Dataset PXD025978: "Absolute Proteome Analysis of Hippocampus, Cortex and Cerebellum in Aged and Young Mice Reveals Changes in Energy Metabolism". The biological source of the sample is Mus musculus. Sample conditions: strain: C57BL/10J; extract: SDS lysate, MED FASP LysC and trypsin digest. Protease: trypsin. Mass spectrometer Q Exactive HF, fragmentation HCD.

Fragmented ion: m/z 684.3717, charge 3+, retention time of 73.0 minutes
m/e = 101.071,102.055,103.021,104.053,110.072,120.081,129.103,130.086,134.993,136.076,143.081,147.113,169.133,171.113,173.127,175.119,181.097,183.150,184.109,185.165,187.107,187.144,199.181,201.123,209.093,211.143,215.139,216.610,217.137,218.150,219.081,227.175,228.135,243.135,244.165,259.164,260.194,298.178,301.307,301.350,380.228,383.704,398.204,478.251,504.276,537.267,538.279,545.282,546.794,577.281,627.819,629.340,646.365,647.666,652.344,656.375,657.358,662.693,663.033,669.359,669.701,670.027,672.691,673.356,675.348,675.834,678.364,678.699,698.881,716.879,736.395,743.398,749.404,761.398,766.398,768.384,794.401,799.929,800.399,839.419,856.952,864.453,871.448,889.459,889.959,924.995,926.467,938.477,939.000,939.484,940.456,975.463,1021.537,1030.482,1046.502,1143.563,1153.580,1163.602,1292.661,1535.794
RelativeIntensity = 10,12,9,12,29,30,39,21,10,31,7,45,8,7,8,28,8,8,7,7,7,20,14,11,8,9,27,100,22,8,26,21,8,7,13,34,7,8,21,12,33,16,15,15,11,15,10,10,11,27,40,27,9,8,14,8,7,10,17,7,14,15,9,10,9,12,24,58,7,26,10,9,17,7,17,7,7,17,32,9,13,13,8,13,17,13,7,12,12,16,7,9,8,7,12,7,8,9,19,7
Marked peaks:
678.699,parent-NH3+++
259.164,y(4)++
380.228,y(6)++
175.119,y(1)
629.340,y(11)++
678.364,parent-H2O+++
1292.661,b(12)
749.404,y(13)-NH3++
799.929,y(14)-NH3++
889.959,b(16)++ M+1
537.267,b(5)
889.459,b(16)++
856.952,y(15)-NH3++
939.000,b(17)++
102.055,immonium E
546.794,b(10)++
101.071,immonium Q
538.279,b(10)-NH3++
646.365,y(5)
1163.602,b(11)
181.097,a(2)
209.093,b(2)
1021.537,b(9)
698.881,y(12)-NH3++
Proposed sequence: [-17.0265]-QPLNTTRINAAEIESRVR, firm, 99%
Modifications: cyclisation to pyroglutamate on the N-terminus; Theoretical neutral mass: 2050.0919 Da; Precursor error: +0.6 ppm; Share of listed intensity explained: 27%; Protein: Tyrosine-protein phosphatase non-receptor type 11 (Ptpn11, P35235); Stretches of unproven order: Q1-P2, L3-T5, T6-R7, I8-N9, S15-R16